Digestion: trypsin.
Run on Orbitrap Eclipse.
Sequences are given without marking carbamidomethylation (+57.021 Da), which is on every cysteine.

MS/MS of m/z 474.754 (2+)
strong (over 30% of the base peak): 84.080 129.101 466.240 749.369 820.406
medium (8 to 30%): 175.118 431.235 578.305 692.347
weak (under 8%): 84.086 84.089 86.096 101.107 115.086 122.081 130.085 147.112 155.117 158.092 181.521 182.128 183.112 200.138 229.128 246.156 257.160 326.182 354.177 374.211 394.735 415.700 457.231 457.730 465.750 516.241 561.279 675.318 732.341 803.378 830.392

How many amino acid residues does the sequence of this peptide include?
A total of 9 residues.

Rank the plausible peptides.
KAGNFGQAR
Reliability: confident

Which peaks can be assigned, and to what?
imm K-NH3 (84.08), a1 (101.11), y1-NH3 (158.09), y1 (175.12), b2-H2O (182.13), b2-NH3 (183.11), b2 (200.14), y2-NH3 (229.13), y2 (246.16), b3 (257.16), b4-NH3 (354.18), y3 (374.21), y4 (431.24), parent-H2O²⁺ (465.75), parent-NH3²⁺ (466.24), y5-NH3 (561.28), y5 (578.31), y6-NH3 (675.32), y6 (692.35), y7-NH3 (732.34), y7 (749.37), y8-NH3 (803.38), y8 (820.41)

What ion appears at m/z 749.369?
The peak at m/z 749.369 is assigned to y7, which represents the last 7 residues (GNFGQAR), charge 1+.

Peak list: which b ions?
b2 and b3.

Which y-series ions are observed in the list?
y1, y2, y3, y4, y5, y6, y7 and y8.

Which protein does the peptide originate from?
Chlorophyll a-b binding protein, chloroplastic (KIW84_020096, A0A9D4Y8R9, Pisum sativum), residues 26 to 34.